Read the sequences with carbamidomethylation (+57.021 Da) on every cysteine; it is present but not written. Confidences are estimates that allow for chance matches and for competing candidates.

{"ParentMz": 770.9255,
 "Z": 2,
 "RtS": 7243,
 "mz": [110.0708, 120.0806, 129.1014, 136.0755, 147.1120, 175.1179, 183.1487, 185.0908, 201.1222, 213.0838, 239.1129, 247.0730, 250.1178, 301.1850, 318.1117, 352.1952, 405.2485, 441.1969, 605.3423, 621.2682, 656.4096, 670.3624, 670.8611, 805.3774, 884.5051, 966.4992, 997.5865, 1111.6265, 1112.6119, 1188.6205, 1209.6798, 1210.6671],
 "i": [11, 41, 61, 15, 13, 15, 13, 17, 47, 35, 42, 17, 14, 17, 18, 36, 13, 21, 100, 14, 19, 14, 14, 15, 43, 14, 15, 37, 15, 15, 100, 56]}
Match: none found

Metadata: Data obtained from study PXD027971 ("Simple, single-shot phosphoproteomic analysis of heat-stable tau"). Species listed for the study: Macaca mulatta and Rattus norvegicus. Recorded for this sample: material: dorsolateral prefrontal cortex; time: 7 years of age; age group: young; extract: heat-stable fraction, total lysate (unenriched). Digestion of the proteins employed trypsin. Data were collected on Q Exactive.